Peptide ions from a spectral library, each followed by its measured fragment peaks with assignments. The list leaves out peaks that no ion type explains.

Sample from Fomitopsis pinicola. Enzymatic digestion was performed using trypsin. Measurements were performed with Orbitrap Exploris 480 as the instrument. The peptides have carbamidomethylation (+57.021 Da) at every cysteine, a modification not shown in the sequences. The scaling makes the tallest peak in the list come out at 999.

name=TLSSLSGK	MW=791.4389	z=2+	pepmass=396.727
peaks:
187.144 = 999 a2, 578.314 = 440 y6, 129.102 = 252 y1-H2O, 291.166 = 210 y3, 204.134 = 151 y2, 215.139 = 93 b2, 147.113 = 87 y1, 130.087 = 73 y1-NH3
491.284 = 63 y5, 404.249 = 60 y4, 201.124 = 57 int(LS), 691.403 = 45 y7, 173.128 = 42 int(LS-CO), 560.306 = 41 y6-H2O, 186.125 = 35 y2-H2O, 375.190 = 30 int(SSLS)
Chance of being right: 0.99

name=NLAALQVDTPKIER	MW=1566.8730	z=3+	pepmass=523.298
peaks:
200.140 = 999 a2, 175.120 = 811 y1, 858.472 = 453 y7, 957.551 = 359 y8, 635.363 = 303 y11^2+, 743.437 = 272 y6, 642.397 = 259 y5, 158.092 = 250 y1-NH3
670.883 = 235 y12^2+, 228.136 = 205 b2, 299.171 = 201 b3
Chance of being right: 0.99

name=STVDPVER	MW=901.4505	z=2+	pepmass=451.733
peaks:
500.283 = 999 y4, 175.119 = 287 y1, 615.309 = 262 y5, 161.092 = 258 a2, 189.087 = 240 b2, 714.379 = 181 y6, 250.645 = 166 y4^2+, 171.076 = 102 b2-H2O
270.145 = 68 b3-H2O, 173.129 = 66 int(TV-CO), 483.257 = 55 y4-NH3, 187.108 = 50 int(VD-CO), 386.203 = 49 y3-NH3, 201.124 = 44 int(TV), 215.102 = 44 int(VD), 183.114 = 40 int(TV-H2O)
169.134 = 37 int(PV-CO), 197.129 = 37 int(PV)
Chance of being right: 0.99